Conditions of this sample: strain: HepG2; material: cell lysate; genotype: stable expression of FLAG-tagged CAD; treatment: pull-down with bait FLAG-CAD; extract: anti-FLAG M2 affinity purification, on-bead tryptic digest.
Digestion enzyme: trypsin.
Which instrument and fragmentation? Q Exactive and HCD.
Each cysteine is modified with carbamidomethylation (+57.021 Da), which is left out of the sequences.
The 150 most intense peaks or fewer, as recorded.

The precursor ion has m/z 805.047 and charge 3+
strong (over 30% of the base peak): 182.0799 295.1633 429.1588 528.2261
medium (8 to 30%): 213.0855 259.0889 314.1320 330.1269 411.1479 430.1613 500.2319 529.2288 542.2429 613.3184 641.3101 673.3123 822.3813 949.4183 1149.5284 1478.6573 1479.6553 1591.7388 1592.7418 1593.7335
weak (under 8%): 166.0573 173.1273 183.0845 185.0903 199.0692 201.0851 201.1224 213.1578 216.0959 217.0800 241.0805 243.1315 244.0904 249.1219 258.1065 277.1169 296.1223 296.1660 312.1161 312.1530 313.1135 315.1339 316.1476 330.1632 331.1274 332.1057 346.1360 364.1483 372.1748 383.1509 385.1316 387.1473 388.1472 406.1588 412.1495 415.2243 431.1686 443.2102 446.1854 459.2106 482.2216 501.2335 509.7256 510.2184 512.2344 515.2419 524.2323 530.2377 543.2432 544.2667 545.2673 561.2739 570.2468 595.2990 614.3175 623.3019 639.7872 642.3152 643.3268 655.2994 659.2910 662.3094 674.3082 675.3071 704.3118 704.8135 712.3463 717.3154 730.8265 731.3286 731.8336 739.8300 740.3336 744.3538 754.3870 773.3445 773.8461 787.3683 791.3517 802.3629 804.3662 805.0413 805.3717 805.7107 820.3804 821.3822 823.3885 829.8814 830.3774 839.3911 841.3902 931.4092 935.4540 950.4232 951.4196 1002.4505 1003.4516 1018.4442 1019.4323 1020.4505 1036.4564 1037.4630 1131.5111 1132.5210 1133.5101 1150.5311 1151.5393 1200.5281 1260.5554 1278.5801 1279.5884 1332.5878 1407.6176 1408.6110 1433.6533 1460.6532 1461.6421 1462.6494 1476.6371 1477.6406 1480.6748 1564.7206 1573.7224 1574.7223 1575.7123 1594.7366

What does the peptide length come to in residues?
Residues: 21.

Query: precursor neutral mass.
2412.119 Da; that is (m/z − 1.00728) times 3.

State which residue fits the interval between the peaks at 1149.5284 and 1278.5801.
Gap of 129.0517 observed, consistent with residue mass 129.0426 for glutamate (E).

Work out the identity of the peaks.
mz,ion
182.0799,y1+
183.0845,y1+ isotope
295.1633,y2+
296.1223,internal PDT-H2O
296.1660,y2+ isotope
312.1161,internal EEA-H2O
312.1530,internal ESI-H2O
314.1320,internal PDT
315.1339,internal PDT isotope
316.1476,internal TDV
330.1269,internal EEA
330.1632,internal ESI
331.1274,internal EEA isotope
332.1057,internal DTD
346.1360,internal FES-H2O
364.1483,internal FES
372.1748,internal IEE
387.1473,internal QEE
388.1472,internal EEF-H2O
406.1588,internal EEF
415.2243,b4+
429.1588,internal PDTD
430.1613,internal PDTD isotope
431.1686,internal PDTD 2nd isotope
443.2102,internal IEEA
509.7256,b9-H2O++
510.2184,b9-NH3++
515.2419,internal KQEE
528.2261,internal PDTDV
529.2288,internal PDTDV isotope
544.2667,b5+
545.2673,b5+ isotope
639.7872,b11++
641.3101,internal PDTDVL
642.3152,internal PDTDVL isotope
655.2994,b6-H2O+
673.3123,b6+
704.3118,b12++
704.8135,b12++ isotope
730.8265,b13-H2O++
731.3286,b13-NH3++
731.8336,b13-NH3++ isotope
739.8300,b13++
740.3336,b13++ isotope
787.3683,b14-H2O++
802.3629,b7-H2O+
805.0413,p+++
805.3717,p+++ isotope
805.7107,p+++ 2nd isotope
820.3804,b7+
821.3822,b7+ isotope
822.3813,y7+
823.3885,y7+ isotope
931.4092,b8-H2O+
935.4540,y8+
949.4183,b8+
950.4232,b8+ isotope
951.4196,b8+ 2nd isotope
1018.4442,b9-H2O+
1019.4323,b9-NH3+
1036.4564,b9+
1037.4630,b9+ isotope
1131.5111,b10-H2O+
1132.5210,b10-H2O+ isotope
1149.5284,b10+
1150.5311,b10+ isotope
1151.5393,b10+ 2nd isotope
1260.5554,b11-H2O+
1278.5801,b11+
1279.5884,b11+ isotope
1407.6176,b12+
1408.6110,b12+ isotope
1460.6532,b13-H2O+
1478.6573,b13+
1479.6553,b13+ isotope
1573.7224,b14-H2O+
1574.7223,b14-H2O+ isotope
1575.7123,b14-H2O+ 2nd isotope
1591.7388,b14+
1592.7418,b14+ isotope
1593.7335,b14+ 2nd isotope
1594.7366,b14+ 3rd isotope

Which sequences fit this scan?
#1 GTKQEEFESIEEALPDTDVLY	0.99

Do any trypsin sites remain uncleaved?
Missed sites: 1, after K3.

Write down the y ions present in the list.
y1, y2, y7 and y8.

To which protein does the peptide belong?
Multifunctional protein CAD (CAD, P27708), residues 2123 to 2143.

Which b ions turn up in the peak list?
b4, b5, b6, b7, b8, b9, b10, b11, b12, b13 and b14.